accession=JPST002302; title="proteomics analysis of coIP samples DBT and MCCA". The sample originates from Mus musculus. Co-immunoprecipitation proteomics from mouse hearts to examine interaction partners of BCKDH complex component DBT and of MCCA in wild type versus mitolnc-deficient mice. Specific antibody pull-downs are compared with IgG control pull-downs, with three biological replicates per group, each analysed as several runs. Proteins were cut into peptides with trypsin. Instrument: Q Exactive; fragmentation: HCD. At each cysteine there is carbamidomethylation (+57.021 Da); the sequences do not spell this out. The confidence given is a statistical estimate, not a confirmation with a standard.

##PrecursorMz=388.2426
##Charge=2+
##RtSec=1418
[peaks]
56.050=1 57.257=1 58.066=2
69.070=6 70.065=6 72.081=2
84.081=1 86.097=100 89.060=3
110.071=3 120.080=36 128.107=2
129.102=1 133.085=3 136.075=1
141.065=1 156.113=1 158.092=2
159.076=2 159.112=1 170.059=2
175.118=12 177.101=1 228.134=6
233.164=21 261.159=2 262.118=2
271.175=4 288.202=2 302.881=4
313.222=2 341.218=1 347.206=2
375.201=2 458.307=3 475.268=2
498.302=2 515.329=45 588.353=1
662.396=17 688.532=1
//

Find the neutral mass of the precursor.
The m/z less the proton mass (1.00728), all multiplied by 2, is 774.471 Da.

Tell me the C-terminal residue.
The residue is arginine (R).

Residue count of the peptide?
It contains 7 residues.

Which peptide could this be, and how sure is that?
#1 IFGGLIR, 0.99

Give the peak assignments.
y1 = 175.118, y2 = 288.202, y4 = 458.307, y5 = 515.329, y6 = 662.396, b2 = 261.159, b4 = 375.201, y1-NH3 = 158.092, y2-NH3 = 271.175, y5-NH3 = 498.302, a2 = 233.164, a4 = 347.206, internal GGL = 228.134, internal FGG = 262.118, internal GGLI = 341.218, imm L/I = 86.097, imm F = 120.080

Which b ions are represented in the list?
b2 and b4.

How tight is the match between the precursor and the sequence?
Compared with the calculated m/z (388.2449), the error amounts to -5.9 ppm.